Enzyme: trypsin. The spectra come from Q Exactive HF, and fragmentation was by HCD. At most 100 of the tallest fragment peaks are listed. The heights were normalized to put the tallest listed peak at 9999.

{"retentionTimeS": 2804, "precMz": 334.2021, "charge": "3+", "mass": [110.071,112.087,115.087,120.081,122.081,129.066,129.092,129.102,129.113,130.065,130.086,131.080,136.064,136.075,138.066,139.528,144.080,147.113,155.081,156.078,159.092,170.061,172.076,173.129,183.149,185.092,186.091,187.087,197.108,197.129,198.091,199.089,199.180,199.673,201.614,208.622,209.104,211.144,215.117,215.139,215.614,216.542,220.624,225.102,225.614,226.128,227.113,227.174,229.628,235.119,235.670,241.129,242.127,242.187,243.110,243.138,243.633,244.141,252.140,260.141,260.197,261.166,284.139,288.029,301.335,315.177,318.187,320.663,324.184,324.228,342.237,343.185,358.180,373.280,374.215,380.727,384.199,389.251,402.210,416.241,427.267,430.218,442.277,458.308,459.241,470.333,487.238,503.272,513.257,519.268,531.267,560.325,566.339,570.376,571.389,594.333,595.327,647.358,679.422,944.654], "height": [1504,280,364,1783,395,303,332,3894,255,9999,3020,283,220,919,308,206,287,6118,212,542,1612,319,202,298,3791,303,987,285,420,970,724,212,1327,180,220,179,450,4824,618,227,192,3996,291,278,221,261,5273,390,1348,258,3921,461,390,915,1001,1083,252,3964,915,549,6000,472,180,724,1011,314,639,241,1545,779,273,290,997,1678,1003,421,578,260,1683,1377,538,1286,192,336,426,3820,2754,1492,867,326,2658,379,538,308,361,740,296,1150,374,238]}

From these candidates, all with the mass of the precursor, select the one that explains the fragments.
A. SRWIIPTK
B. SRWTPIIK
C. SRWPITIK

Answer: B

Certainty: 0.99
Annotation: immonium R-NH3 112.09, y1-H2O 129.10, immonium R 129.11, y1-NH3 130.09, y1 147.11, immonium W 159.09, b3^2+ 215.61, b2-H2O 226.13, b2-NH3 227.11, y4^2+ 235.67, y2-H2O 242.19, b2 244.14, y2 260.20, internal PII 324.23, y3 373.28, b3 430.22, y4 470.33, a4 503.27, b4-H2O 513.26, b4 531.27